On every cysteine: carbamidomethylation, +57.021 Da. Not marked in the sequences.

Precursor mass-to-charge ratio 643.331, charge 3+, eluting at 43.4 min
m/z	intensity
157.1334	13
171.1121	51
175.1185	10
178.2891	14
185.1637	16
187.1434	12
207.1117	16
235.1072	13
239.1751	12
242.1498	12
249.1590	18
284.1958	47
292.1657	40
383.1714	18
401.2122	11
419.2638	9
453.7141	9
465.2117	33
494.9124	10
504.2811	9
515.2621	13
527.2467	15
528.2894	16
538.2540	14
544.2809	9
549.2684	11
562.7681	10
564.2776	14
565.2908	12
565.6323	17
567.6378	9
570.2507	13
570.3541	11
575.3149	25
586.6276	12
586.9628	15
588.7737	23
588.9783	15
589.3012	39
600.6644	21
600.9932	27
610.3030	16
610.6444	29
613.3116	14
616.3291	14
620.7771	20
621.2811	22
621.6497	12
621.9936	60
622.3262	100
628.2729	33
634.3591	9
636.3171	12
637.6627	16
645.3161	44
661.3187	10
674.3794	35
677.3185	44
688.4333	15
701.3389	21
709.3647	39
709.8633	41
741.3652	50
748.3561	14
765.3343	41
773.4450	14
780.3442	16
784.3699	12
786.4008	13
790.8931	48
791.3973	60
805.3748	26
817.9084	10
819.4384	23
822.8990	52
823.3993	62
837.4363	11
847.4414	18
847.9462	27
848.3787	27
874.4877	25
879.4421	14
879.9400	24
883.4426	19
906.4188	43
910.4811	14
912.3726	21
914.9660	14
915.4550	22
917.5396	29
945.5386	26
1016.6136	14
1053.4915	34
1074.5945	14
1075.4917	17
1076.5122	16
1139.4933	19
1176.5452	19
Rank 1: VAIYKLTGAVM(+15.99)HYGNM(+15.99)K
Conf.: confident
Next best: none in contention
Mods: oxidation on M11 and oxidation on M16; Monoisotopic mass: 1926.9696 Da; Explained intensity: 57%; Protein match: Myosin-4 (Myh4, Q5SX39); Protein's organism: Mus musculus; Residues the ladder does not order: G8-A9, G14-N15, M16-K17
Interpreted peaks:
- b2, 171.1121
- b3, 284.1958
- y6^2+, 383.1714
- y4-64, 401.2122
- y4, 465.2117
- y10-64^2+, 538.2540
- y5-64, 564.2776
- y10^2+, 570.2507
- y15^3+, 586.6276
- y15^3+ isotope, 586.9628
- y11-64^2+, 588.7737
- y16^3+, 610.3030
- y11^2+, 620.7771
- y11^2+ isotope, 621.2811
- precursor-64^3+, 621.9936
- precursor-64^3+ isotope, 622.3262
- y5, 628.2729
- precursor-17^3+, 637.6627
- y12-64^2+, 645.3161
- y12^2+, 677.3185
- b6, 688.4333
- y6-64, 701.3389
- y13-64^2+, 709.3647
- y13-64^2+ isotope, 709.8633
- y13^2+, 741.3652
- y6, 765.3343
- y14-64^2+, 790.8931
- y14-64^2+ isotope, 791.3973
- b15^2+, 817.9084
- y14^2+, 822.8990
- y14^2+ isotope, 823.3993
- y15-64^2+, 847.4414
- y15-64^2+ isotope, 847.9462
- y15^2+, 879.4421
- y15^2+ isotope, 879.9400
- y7, 912.3726
- y16^2+, 914.9660
- b9, 917.5396
- b10, 1016.6136
- y10-64, 1075.4917
- y10, 1139.4933
- y11-64, 1176.5452
Likely also present: VLQATVVAVGSGGK/2 at m/z 643.38, with y6 504.2811, y7 575.3149, y8 674.3794, y11 945.5386

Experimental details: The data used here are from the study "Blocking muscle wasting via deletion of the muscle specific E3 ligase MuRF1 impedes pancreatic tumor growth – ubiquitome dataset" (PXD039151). The sample originates from Mus musculus. Sample details: material: tibialis anterior muscle (pooled); extract: diGly (K-ε-GG) ubiquitin remnant peptide enrichment. Protease for the digest: trypsin. Instrument = Orbitrap Fusion Lumos; fragmentation = HCD.